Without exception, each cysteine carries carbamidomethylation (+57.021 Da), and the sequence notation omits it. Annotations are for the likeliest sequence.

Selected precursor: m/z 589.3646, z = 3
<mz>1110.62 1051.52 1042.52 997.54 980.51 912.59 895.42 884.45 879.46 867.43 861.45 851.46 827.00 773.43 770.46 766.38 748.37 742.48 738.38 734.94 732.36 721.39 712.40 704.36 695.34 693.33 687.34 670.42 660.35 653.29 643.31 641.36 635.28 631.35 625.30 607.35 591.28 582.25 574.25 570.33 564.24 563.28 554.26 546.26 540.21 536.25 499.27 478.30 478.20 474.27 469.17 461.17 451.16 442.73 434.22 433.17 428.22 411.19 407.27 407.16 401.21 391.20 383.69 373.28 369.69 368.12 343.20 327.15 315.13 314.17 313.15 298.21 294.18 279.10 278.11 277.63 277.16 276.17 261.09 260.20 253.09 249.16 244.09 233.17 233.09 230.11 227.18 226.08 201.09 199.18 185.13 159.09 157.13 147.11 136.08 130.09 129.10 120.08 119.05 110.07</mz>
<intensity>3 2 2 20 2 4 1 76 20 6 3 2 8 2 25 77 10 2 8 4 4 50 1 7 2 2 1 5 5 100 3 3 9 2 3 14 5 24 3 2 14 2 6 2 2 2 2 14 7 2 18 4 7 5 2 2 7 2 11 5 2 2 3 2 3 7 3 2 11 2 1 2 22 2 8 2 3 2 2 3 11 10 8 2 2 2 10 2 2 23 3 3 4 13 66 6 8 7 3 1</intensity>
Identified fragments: 147.11 [y1 +K] | 260.20 [y2 +I] | 373.28 [y3 +L] | 742.48 [y7] | 912.59 [y9 +GI] | 670.42 [y13++] | 734.94 [y14++ +E] | 770.46 [y15++ +A] | 827.00 [y16++ +L] | 227.18 [b2 +IL] | 298.21 [b3 +A] | 129.10 [y1-H2O] | 130.09 [y1-NH3] | 199.18 [a2]
Top hit: ILAEGIEKGIANAILIK (90%)
Modified residues: none
Share of listed intensity explained: 13%
Backbone bonds with an ion: 9 of 16
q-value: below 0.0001

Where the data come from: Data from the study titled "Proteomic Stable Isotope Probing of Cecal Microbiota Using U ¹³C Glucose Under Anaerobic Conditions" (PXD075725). Proteins extracted from anaerobic cultures, FASP trypsin digestion (30 kDa filters), desalted; 1 µg peptides on XSelect CSH C18 nanoLC, 90 min gradient, Orbitrap Fusion DDA, HCD MS2 at 30,000 resolution, 5 m/z isolation window. Experimental condition: organism: mouse cecal microbiota; treatment: 100% U-13C glucose labelling; medium: deoxygenated M9 medium with 0.3 g/L sodium thioglycolate; setting: anaerobic incubation. Protease for the digest: trypsin. Spectra were acquired by HCD fragmentation; the instrument was Orbitrap Fusion Lumos.